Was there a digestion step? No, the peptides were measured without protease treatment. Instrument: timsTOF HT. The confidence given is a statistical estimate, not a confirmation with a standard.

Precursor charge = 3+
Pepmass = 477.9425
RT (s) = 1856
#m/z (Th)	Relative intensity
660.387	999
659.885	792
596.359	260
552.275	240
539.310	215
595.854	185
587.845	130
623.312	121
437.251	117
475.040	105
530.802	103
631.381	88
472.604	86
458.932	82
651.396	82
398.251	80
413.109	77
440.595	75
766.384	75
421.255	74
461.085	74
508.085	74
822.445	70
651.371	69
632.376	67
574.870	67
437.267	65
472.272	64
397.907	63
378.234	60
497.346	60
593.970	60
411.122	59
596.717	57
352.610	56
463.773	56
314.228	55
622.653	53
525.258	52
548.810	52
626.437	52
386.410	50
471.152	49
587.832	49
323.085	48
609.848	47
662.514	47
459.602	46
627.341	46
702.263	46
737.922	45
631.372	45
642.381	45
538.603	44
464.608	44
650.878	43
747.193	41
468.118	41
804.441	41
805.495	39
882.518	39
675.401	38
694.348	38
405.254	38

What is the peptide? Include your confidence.
(+42.01)-AGALVRKAADYVR
Certainty: 99%
Could also be: none found

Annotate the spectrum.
[(405.254, "b8²⁺"), (437.251, "y3"), (472.272, "parent-NH3³⁺"), (472.604, "parent-NH3³⁺ iso1"), (530.802, "y9-NH3²⁺"), (539.310, "y9²⁺"), (552.275, "y4"), (595.854, "y10²⁺"), (596.359, "y10²⁺ iso1"), (623.312, "y5"), (631.372, "y11²⁺"), (650.878, "y12-H2O²⁺"), (651.371, "y12-NH3²⁺"), (659.885, "y12²⁺"), (660.387, "y12²⁺ iso1"), (694.348, "y6"), (804.441, "y7-H2O"), (822.445, "y7")]

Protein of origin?
Mitochondrial pyruvate carrier 1 (Mpc1, P63030), residues 2 to 14.

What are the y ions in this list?
y3, y4, y5, y6, y7, y9, y10, y11 and y12.

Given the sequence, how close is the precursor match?
That is an error of +4.4 ppm, since the calculated m/z is 477.9404.

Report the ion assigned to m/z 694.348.
mz=694.348; ion=y6; description=the last 6 residues (AADYVR), charge 1+